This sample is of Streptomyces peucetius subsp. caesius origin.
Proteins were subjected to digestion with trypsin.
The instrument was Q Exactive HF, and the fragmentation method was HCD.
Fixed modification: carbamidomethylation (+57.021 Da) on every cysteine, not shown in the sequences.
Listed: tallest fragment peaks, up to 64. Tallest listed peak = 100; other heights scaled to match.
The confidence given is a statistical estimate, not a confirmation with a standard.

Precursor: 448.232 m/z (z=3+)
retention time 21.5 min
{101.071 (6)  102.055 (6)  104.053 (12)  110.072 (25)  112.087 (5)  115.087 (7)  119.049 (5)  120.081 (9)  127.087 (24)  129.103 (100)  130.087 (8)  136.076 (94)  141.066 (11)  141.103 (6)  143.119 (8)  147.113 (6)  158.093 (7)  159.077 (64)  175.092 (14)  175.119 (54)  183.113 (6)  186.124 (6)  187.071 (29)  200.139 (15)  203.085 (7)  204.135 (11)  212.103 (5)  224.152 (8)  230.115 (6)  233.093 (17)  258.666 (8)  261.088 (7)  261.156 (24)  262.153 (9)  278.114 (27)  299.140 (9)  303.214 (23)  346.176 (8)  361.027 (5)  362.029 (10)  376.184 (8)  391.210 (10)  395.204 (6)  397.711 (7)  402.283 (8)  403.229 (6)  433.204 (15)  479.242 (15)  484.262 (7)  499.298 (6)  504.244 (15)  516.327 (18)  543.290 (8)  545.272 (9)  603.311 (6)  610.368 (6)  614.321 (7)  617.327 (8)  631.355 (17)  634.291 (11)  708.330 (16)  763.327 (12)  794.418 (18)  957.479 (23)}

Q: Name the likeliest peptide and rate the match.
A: DAAKYYN[+0.9840]NVKR [99%]

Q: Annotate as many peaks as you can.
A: imm. R-NH3 (112.087), imm. Y (136.076), y1-NH3 (158.093), a2 (159.077), y1 (175.119), b2 (187.071), int(AK) (200.139), a3 (230.115), y4^2 (258.666), y2 (303.214), y6^2 (397.711), y3 (402.283), y7^2 (479.242), y4-NH3 (499.298), y4 (516.327), y8^2 (543.290), y10^2 (614.321), y5 (631.355), y6 (794.418), y7 (957.479)